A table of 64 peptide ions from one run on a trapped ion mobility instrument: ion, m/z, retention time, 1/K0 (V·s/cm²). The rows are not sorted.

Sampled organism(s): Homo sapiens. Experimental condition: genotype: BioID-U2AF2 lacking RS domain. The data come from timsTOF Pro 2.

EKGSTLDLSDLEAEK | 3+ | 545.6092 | 58.7 min | 0.805
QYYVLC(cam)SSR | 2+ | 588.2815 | 46.9 min | 0.940
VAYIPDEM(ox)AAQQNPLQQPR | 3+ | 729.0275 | 63.5 min | 0.985
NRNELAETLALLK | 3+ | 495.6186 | 74.6 min | 0.811
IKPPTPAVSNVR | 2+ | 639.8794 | 40.8 min | 0.987
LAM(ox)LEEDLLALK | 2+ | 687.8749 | 83.9 min | 0.991
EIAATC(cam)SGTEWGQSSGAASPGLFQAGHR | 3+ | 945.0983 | 64.1 min | 1.185
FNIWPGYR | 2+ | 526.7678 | 70.6 min | 0.880
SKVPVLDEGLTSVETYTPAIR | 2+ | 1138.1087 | 81.8 min | 1.259
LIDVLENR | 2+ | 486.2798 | 58.6 min | 0.871
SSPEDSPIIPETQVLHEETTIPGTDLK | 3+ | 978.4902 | 81.1 min | 1.073
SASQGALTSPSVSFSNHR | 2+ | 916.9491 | 47.7 min | 1.148
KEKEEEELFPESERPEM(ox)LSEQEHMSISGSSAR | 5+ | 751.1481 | 56.7 min | 1.015
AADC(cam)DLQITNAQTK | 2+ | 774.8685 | 43.1 min | 1.039
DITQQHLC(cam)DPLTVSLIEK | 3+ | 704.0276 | 79.9 min | 0.893
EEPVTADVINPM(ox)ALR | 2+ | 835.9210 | 69.5 min | 1.074
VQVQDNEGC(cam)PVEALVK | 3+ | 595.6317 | 61.7 min | 0.889
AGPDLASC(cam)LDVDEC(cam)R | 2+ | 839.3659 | 63.9 min | 1.077
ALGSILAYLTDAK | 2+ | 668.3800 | 93.3 min | 0.998
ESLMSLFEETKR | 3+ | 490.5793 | 73.7 min | 0.794
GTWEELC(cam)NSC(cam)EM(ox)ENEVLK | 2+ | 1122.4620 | 66.6 min | 1.217
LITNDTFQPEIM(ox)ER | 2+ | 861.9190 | 63.4 min | 1.099
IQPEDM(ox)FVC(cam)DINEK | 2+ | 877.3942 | 63.4 min | 1.096
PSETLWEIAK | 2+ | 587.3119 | 65.3 min | 0.918
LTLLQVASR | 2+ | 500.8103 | 63.2 min | 0.856
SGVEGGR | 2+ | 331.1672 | 8.7 min | 0.709
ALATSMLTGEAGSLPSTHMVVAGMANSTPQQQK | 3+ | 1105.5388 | 79.7 min | 1.168
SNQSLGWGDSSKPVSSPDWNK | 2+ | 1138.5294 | 57.5 min | 1.242
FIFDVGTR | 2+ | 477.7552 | 68.1 min | 0.843
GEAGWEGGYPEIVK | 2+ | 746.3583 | 64.7 min | 1.019
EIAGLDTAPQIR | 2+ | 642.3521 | 60.1 min | 0.966
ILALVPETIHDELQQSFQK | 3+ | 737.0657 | 86.9 min | 1.002
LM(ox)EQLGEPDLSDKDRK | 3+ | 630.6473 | 41.2 min | 0.887
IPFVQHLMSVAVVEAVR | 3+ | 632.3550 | 91.0 min | 0.875
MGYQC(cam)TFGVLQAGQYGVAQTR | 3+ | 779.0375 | 76.9 min | 1.050
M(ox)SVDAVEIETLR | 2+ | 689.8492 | 62.0 min | 0.996
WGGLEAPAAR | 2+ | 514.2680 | 51.5 min | 0.845
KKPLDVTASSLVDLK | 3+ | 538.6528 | 59.0 min | 0.821
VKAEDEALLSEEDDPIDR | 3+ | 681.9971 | 60.3 min | 0.913
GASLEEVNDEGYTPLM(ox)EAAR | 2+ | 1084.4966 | 65.9 min | 1.220
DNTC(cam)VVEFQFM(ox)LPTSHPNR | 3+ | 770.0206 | 78.5 min | 0.989
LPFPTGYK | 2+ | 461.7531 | 57.7 min | 0.820
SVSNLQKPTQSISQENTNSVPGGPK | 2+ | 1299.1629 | 47.1 min | 1.324
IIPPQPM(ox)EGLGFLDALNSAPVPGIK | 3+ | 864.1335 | 100.5 min | 1.099
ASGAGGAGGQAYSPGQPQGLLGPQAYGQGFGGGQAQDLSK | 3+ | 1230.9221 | 74.6 min | 1.122
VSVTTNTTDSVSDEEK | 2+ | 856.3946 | 39.4 min | 1.100
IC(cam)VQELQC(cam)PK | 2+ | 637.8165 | 49.8 min | 0.971
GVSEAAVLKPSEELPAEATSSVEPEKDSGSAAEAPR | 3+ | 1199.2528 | 64.4 min | 1.233
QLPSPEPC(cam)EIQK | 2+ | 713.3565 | 49.9 min | 1.022
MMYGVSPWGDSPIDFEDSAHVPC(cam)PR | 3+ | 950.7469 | 85.8 min | 1.003
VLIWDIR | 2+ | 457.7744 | 74.7 min | 0.841
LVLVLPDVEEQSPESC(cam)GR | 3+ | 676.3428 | 80.9 min | 0.928
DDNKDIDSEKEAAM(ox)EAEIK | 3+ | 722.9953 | 43.6 min | 0.988
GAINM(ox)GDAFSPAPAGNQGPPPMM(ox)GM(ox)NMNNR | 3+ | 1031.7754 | 60.9 min | 1.050
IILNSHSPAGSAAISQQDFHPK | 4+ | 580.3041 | 53.8 min | 0.935
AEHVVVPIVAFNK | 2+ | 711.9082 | 65.2 min | 1.017
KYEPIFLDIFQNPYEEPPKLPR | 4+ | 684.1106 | 91.3 min | 0.973
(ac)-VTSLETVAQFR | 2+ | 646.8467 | 66.6 min | 0.961
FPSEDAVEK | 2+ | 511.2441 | 39.0 min | 0.865
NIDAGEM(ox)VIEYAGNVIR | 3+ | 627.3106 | 83.9 min | 0.891
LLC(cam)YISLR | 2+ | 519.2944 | 67.5 min | 0.890
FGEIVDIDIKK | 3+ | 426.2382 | 63.0 min | 0.789
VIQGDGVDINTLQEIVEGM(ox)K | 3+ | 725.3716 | 89.7 min | 0.977
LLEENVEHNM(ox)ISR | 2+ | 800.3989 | 42.0 min | 1.118